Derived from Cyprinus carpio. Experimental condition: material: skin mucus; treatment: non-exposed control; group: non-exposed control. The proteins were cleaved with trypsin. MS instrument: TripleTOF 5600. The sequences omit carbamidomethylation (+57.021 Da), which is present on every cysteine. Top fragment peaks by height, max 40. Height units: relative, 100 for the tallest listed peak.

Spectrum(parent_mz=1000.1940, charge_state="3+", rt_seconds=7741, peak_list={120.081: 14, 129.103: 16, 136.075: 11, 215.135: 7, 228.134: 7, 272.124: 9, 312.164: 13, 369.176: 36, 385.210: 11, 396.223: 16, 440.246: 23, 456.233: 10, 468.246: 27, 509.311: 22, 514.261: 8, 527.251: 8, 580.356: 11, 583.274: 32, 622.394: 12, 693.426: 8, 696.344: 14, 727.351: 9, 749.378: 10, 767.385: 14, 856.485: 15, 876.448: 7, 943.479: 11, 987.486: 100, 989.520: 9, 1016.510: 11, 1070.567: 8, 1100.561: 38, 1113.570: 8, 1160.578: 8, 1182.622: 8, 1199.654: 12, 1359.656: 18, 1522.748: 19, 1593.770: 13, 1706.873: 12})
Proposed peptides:
- QSIGVDLAPAVQILAYCVLPSENVAAGSR (very likely)
Mods: only the fixed ones | Theoretical neutral mass: 2997.5594 Da | Backbone bonds with an ion: 7 of 28 | Neutral mass: 2997.560 Da | Residues the ladder does not order: Q1-I13, P20-R29
Explained peaks: 987.486 = y10; 1100.561 = y11 +L; 1199.654 = y12 +V; 1359.656 = y13 +C; 1522.748 = y14 +Y; 1593.770 = y15 +A; 1706.873 = y16 +L; 1182.622 = y12-NH3; 369.176 = b4-NH3; 468.246 = b5-NH3; 583.274 = b6-NH3; 696.344 = b7-NH3; 767.385 = b8-NH3; 228.134 = int VQ; 272.124 = int GVD; 385.210 = int IGVD; 396.223 = int PAVQ; 509.311 = int PAVQI; 622.394 = int PAVQIL; 136.075 = immonium Y